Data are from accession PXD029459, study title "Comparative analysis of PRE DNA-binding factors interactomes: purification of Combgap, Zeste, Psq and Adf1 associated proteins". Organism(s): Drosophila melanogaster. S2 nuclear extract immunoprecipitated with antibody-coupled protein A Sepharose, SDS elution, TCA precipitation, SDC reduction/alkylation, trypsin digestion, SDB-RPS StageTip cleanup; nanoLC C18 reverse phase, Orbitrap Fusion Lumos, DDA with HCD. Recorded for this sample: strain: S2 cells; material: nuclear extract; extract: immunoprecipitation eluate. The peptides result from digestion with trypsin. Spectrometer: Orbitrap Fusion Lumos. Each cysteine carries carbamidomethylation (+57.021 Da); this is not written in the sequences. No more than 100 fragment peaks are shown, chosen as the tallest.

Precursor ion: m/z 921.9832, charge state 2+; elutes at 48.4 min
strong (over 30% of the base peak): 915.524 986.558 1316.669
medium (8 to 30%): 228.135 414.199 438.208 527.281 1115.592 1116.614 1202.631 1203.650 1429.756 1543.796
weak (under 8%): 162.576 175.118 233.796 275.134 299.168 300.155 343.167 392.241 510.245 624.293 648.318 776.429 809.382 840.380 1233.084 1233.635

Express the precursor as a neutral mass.
Multiplying (m/z − 1.00728) by 2 gives a neutral mass of 1841.952 Da.

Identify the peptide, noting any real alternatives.
DAINLNSEAPSTTLQIR
Probability correct: 99%

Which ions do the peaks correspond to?
y1 at 175.118, internal IN at 228.135, internal AIN at 299.168, b3 at 300.155, b4 at 414.199, b5-NH3 at 510.245, b5 at 527.281, b6-NH3 at 624.293, b8-NH3 at 840.380, y8 at 915.524, y9 at 986.558, y10 at 1115.592, y11 at 1202.631, y12 at 1316.669, y13 at 1429.756, y14 at 1543.796